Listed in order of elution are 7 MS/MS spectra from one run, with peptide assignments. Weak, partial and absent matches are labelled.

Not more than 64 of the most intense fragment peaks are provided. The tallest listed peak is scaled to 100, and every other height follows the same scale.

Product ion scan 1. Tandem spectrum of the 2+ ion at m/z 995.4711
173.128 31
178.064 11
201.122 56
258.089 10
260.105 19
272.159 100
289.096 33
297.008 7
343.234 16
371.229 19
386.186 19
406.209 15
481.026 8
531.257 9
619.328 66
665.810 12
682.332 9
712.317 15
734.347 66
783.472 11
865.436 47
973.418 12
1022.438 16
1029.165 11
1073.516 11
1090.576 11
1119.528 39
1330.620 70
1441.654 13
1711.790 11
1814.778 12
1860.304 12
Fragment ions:
272.159 → b3
1330.620 → y12
734.347 → y7
619.328 → y6
201.122 → b2
1119.528 → y10
289.096 → int. C[+57.0215]Q
173.128 → a2
386.186 → int. PC[+57.0215]K
260.105 → int. VC[+57.0215]
371.229 → b4
343.234 → a4
406.209 → y3
1441.654 → y13-17
665.810 → y12(2+)
258.089 → int. PC[+57.0215]
531.257 → b5
Sequences that fit:
  SLAVC[+57.0215]QPNPC[+57.0215]KN[+0.9840]GGVC[+57.0215]VK at M+1 75%
Precursor neutral mass: 1988.928 Da (M+1 peak)

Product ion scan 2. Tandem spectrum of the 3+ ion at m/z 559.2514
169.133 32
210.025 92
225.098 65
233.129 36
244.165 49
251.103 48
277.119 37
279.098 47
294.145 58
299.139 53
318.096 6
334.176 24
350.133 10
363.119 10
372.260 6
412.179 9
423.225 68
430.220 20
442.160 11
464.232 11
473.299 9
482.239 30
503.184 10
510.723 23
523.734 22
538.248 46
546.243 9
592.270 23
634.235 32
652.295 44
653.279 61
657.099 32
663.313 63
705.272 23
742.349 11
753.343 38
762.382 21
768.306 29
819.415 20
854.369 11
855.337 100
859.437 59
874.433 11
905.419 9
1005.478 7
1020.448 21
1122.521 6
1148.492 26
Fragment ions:
225.098 → b2
294.145 → y2
277.119 → y2-17
482.239 → b4
510.723 → b8(2+)
1020.448 → b8
464.232 → b4-18
742.349 → b6
905.419 → b7
Sequences that fit:
  SHKEPYYDYAGAFQ 90%
Modifications: none
Elemental formula: C78H102N18O24
Theoretical neutral mass: 1674.7314 Da
Matched intensity: 18%
Precursor neutral mass: 1674.732 Da

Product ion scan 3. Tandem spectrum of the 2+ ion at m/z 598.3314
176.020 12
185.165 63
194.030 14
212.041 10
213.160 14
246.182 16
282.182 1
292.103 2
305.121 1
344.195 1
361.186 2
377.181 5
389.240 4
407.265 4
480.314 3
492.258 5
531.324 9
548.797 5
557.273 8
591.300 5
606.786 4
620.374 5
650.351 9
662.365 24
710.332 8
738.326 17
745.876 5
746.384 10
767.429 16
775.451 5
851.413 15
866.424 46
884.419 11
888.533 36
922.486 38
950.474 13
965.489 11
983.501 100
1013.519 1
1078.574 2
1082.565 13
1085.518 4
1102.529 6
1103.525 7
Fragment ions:
983.501 → y9
185.165 → a2
922.486 → a9
738.326 → b7
246.182 → y2
767.429 → y7
851.413 → b8
213.160 → b2
1082.565 → y10
950.474 → b9
965.489 → y9-18
710.332 → a7
492.258 → y9(2+)
1078.574 → b10
282.182 → b3-18
Sequences that fit:
  LVSESAELVKV, carrying a sodium ion in place of a proton (+21.982 Da) at an undetermined site 90%
Precursor neutral mass: 1194.648 Da

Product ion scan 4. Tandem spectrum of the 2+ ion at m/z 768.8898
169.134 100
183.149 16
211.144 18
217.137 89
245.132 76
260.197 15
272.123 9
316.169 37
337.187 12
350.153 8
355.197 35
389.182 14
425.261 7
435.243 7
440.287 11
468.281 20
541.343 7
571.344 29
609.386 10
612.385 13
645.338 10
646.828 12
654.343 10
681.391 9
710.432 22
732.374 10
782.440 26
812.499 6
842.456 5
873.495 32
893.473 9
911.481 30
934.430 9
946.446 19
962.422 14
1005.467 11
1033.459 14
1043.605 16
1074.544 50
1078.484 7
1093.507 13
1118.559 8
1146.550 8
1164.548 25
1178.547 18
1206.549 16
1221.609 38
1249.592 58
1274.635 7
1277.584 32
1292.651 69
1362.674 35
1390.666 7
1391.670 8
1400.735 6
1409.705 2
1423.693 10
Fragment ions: no ion series assigned
Sequences that fit: no confident match
Precursor neutral mass: 1535.765 Da

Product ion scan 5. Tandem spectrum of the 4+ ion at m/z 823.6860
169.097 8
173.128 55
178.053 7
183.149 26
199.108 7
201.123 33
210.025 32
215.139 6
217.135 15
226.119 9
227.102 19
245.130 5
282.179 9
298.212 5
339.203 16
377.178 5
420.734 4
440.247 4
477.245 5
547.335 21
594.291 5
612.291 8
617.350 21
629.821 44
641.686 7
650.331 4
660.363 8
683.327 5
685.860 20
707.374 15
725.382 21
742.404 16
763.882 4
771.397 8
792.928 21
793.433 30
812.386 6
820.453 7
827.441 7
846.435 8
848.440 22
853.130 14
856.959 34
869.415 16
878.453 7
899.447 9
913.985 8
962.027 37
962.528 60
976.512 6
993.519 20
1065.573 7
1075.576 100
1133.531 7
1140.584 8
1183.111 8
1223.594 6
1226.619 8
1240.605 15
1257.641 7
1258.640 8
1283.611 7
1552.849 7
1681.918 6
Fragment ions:
962.528 → y17(2+)+i
173.128 → a2
962.027 → y17(2+)
856.959 → y15(2+)
201.123 → b2
793.433 → y14(2+)+i
848.440 → y15-17(2+)
617.350 → y5
792.928 → y14(2+)
725.382 → b8
685.860 → y12(2+)
742.404 → y13(2+)
339.203 → int. PIQ
1240.605 → y11-17
707.374 → b8-18
282.179 → int. PAL
1226.619 → y22(2+)
1183.111 → y21(2+)
1258.640 → y11+i
820.453 → b9-18
641.686 → y17(3+)
1257.641 → y11
594.291 → b7-18
298.212 → int. ALL
440.247 → int. PIQT
Sequences that fit:
  TVGDAPALLSSEPEPIQTLIPLSMPDANTRR at M+2 90%
Modifications: none
Elemental formula: C142H237N39O48S
Theoretical neutral mass: 3288.7024 Da
Matched intensity: 49%
Species: Salmo salar
Precursor neutral mass: 3290.715 Da (M+2 peak)

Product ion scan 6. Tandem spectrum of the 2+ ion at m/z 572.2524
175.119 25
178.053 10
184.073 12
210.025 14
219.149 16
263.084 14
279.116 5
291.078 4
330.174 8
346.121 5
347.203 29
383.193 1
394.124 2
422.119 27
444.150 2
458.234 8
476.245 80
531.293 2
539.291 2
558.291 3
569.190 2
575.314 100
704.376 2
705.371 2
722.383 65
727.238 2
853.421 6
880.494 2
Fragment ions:
575.314 → y5
476.245 → y4
722.383 → y6
347.203 → y3
422.119 → b3
175.119 → y1
263.084 → a2
330.174 → y3-17
458.234 → y4-18
853.421 → y7
279.116 → int. FM
291.078 → b2
558.291 → y5-17
394.124 → a3
704.376 → y6-18
569.190 → b4
Sequences that fit:
  C[+39.9949]FMFVETAR 75%
Precursor neutral mass: 1142.490 Da

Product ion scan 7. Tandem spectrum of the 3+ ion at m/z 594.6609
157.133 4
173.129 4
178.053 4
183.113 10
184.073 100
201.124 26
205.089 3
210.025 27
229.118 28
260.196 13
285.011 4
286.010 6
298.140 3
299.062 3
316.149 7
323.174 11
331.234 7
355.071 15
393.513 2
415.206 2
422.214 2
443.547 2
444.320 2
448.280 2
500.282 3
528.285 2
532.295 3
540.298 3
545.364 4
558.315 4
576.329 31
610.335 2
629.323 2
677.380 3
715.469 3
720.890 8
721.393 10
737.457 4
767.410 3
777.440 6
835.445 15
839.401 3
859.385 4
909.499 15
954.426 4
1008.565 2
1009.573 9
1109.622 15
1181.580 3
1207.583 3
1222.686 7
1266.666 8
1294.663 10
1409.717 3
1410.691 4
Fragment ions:
229.118 → b2
201.124 → a2
835.445 → y8-17
909.499 → y9
1109.622 → y11
260.196 → y2
721.393 → y14(2+)+i
720.890 → y14(2+)
1222.686 → y12
316.149 → int. DLS
331.234 → y3
777.440 → y15(2+)
545.364 → y5
715.469 → y7
298.140 → int. DLS-18
677.380 → y13(2+)
1008.565 → y10
444.320 → y4
Sequences that fit:
  IDLSMLTVGDGLTLAIK with a sodium ion in place of a proton (+21.982 Da) (unlocalised) 90%
Precursor neutral mass: 1780.961 Da

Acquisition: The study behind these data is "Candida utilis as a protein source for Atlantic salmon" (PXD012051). Sampled organism(s): Salmo salar. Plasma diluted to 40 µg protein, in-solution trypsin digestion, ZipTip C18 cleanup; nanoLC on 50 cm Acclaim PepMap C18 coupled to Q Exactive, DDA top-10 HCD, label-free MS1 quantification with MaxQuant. The sample: material: blood plasma. Proteolytic enzyme: trypsin. These spectra were measured on Q Exactive.